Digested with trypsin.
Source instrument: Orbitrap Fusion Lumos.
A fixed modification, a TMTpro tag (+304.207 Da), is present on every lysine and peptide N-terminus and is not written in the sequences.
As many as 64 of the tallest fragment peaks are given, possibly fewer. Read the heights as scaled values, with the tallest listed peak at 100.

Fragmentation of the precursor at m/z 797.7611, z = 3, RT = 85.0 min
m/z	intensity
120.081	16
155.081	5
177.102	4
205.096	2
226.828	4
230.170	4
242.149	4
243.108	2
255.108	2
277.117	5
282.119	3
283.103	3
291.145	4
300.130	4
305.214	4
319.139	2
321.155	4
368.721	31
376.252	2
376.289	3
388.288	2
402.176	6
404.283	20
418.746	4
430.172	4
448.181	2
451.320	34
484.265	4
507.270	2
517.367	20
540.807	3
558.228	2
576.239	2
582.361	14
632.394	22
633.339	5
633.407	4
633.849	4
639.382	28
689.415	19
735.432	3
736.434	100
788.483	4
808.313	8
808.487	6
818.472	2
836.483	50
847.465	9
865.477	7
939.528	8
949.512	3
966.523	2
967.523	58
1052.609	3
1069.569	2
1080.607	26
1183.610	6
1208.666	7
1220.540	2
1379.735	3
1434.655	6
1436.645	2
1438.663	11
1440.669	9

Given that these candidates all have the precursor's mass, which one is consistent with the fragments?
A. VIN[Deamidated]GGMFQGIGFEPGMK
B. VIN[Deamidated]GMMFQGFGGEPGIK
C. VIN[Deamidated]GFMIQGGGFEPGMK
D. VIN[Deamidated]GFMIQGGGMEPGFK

Answer: C, VIN[Deamidated]GFMIQGGGFEPGMK.

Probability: 99%
Matched peaks: Imm-F at 120.081; internal PG at 155.081; internal GF-CO at 177.102; internal GF at 205.096; internal IQ at 242.149; internal QGG at 243.108; internal FE at 277.117; internal QGGG at 300.130; intact tag at 305.214; internal GGGF at 319.139; y4++ at 368.721; a1 at 376.289; b1 at 404.283; y1 at 451.320; b2 at 517.367; y2 at 582.361; b3 at 632.394; y3 at 639.382; b4 at 689.415; y4 at 736.434; a5 at 808.487; b5-H2O at 818.472; b5 at 836.483; y5-H2O at 847.465; y5 at 865.477; a6 at 939.528; b6-H2O at 949.512; b6 at 967.523; a7 at 1052.609; y7 at 1069.569; b7 at 1080.607; y9 at 1183.610; b8 at 1208.666; b11 at 1379.735